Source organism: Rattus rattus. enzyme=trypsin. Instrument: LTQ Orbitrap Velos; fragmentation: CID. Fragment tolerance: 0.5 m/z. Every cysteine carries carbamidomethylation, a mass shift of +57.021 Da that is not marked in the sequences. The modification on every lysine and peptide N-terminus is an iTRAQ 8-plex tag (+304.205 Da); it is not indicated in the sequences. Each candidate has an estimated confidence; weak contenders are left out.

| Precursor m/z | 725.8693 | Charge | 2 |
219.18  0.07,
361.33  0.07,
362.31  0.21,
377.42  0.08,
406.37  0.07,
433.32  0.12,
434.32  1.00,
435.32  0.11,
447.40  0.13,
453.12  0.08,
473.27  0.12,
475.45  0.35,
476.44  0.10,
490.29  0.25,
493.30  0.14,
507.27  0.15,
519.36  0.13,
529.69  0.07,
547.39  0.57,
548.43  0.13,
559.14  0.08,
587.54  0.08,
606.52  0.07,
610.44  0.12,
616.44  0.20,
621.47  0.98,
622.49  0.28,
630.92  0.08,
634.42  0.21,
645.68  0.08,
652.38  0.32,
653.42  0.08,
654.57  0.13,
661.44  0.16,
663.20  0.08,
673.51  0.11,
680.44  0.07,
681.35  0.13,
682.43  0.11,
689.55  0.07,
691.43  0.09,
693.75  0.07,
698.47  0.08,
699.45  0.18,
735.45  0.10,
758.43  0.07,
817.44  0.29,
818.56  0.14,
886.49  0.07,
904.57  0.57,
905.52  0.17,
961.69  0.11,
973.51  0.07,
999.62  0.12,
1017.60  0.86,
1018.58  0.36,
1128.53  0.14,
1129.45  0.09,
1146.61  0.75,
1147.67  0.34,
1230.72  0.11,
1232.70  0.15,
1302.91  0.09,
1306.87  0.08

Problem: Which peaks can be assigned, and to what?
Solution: 490.29 [y4], 817.44 [y7], 904.57 [y8], 1017.60 [y9], 434.32 [b1], 547.39 [b2], 634.42 [b3], 735.45 [b4], 961.69 [b6], 652.38 [b9(2+)], 473.27 [y4-NH3], 698.47 [y6-H2O], 699.45 [y6-NH3], 886.49 [y8-H2O], 999.62 [y9-H2O], 616.44 [b3-H2O], 406.37 [a1], 519.36 [a2], 606.52 [a3], 435.32 [b1 iso1], 548.43 [b2 iso1], 818.56 [y7 iso1], 905.52 [y8 iso1], 1018.58 [y9 iso1]

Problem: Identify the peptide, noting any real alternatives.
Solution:
1. ELSTPERGEE [99%]

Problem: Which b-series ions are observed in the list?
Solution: b1, b2, b3, b4, b6 and b9.

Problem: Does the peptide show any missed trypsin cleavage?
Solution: Yes, 1: after R7.

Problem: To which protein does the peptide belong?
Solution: Testis expressed 264 (Tex264, A6I2V0, Rattus norvegicus), residues 300 to 309.